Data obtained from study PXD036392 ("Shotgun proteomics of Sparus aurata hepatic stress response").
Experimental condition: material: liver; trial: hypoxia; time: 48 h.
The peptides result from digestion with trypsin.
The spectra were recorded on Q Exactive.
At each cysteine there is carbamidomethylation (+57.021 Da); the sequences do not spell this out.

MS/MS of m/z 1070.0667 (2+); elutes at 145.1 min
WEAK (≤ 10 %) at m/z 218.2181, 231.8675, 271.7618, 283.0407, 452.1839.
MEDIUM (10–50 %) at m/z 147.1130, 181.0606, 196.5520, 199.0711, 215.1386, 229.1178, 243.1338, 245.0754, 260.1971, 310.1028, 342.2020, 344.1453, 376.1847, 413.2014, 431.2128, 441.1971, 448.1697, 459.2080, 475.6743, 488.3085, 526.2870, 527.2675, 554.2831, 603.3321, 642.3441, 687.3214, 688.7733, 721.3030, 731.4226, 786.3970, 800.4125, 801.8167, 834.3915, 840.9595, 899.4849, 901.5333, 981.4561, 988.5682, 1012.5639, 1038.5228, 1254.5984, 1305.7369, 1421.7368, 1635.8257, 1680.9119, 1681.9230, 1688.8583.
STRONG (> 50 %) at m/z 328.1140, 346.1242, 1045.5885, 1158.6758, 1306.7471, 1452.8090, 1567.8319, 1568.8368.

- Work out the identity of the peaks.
  147.1130,y1
199.0711,b2-H2O
215.1386,int(EI-CO)
229.1178,int(ID)
243.1338,int(EI)
245.0754,int(DE)
260.1971,y2
328.1140,b3-H2O
342.2020,int(IID)
344.1453,int(DEV)
346.1242,b3
376.1847,int(IDF)
431.2128,a4
441.1971,b4-H2O
459.2080,b4
488.3085,y4
554.2831,b5-H2O
603.3321,y5
687.3214,b6
731.4226,y6
834.3915,b7
840.9595,y15++
901.5333,y8
981.4561,b8
988.5682,y9
1045.5885,y10
1158.6758,y11
1305.7369,y12
1306.7471,y12 isotope
1452.8090,y13
1567.8319,y14
1568.8368,y14 isotope
1680.9119,y15
1681.9230,y15 isotope

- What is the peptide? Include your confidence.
  1) ESEIIDFFLGSGLKDEVLK: very high

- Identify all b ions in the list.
  b3, b4, b6, b7 and b8.

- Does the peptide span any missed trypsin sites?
  Missed after K14; count 1.

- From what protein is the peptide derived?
  Small ribosomal subunit protein uS5 (RPS2, A0A671Y3F5), residues 299 to 317.